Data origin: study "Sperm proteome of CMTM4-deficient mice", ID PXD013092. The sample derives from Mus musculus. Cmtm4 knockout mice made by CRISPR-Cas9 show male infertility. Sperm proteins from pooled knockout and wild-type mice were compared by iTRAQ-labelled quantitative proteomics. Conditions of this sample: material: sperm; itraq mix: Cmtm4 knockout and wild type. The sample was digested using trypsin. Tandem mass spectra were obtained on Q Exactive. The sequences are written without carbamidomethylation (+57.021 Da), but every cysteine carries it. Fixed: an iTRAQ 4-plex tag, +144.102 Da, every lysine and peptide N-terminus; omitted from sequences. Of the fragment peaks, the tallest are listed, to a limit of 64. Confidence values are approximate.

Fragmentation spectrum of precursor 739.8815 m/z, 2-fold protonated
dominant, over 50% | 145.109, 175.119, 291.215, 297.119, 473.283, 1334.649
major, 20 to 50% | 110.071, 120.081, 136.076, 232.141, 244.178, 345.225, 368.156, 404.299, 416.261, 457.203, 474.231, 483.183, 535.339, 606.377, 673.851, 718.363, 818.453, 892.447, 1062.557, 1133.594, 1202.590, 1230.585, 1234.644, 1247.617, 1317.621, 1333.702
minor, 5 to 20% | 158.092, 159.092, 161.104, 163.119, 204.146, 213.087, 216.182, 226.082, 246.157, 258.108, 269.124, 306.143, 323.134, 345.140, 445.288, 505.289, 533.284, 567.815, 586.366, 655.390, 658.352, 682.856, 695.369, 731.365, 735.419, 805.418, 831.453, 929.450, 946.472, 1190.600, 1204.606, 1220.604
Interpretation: SGPFGQIFRPDN - toss-up; else SGPFGQLFRPDN - toss-up
The I/L forms fit the peaks equally well.
Neutral mass: 1477.748 Da
What each peak is, assuming the first: immonium F = 120.081; cleaved tag = 145.109; a1 = 204.146; b1 = 232.141; y3 = 345.140; a4 = 505.289; b4 = 533.284; b9++ = 567.815; b11++ = 673.851; b6 = 718.363; precursor-NH3++ = 731.365; b7 = 831.453; y8-NH3 = 929.450; y8 = 946.472; y10 = 1190.600; y11-NH3 = 1230.585; y11 = 1247.617